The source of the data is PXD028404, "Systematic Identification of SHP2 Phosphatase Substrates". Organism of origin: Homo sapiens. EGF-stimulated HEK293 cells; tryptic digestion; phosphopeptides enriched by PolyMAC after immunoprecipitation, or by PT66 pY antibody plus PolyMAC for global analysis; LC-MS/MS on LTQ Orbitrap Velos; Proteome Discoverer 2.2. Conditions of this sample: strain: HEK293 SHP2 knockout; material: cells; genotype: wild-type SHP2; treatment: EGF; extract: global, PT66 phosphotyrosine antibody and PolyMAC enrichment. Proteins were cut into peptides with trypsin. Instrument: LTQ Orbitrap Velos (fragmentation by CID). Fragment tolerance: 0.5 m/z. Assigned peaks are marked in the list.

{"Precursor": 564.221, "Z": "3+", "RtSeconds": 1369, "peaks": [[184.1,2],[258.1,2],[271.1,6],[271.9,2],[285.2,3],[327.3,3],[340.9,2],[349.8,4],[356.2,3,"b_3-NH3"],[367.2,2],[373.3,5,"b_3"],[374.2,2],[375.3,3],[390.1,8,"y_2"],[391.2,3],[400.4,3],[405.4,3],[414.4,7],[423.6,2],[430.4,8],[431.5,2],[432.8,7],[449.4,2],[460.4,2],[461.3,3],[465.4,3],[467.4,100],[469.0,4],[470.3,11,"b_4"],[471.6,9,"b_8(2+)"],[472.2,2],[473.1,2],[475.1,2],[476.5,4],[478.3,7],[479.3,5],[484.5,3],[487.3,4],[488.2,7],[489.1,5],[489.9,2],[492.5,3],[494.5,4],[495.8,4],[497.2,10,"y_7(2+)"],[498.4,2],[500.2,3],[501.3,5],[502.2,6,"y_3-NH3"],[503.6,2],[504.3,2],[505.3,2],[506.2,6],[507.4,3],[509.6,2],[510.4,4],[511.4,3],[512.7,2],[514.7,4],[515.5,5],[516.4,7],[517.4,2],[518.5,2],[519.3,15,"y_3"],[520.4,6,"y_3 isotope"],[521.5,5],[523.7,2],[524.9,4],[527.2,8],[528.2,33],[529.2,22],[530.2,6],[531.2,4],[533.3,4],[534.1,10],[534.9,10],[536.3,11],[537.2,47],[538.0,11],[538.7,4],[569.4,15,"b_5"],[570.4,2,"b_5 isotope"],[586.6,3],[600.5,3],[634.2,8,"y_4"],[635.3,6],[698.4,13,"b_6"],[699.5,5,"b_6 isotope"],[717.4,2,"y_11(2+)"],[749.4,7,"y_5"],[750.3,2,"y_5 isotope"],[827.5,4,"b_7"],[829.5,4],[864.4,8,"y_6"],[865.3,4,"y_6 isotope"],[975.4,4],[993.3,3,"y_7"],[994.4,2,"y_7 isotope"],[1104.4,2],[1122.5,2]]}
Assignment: TRDPVEEDDDEY[+79.9663]K
Estimated probability: 99%
Mods: phosphorylation on Y12; Bond coverage: 10 of 12; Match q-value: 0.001; Organism: Homo sapiens; Precursor neutral mass: 1689.641 Da; Order not fixed by the main ion series: T1-R2, Y12-K13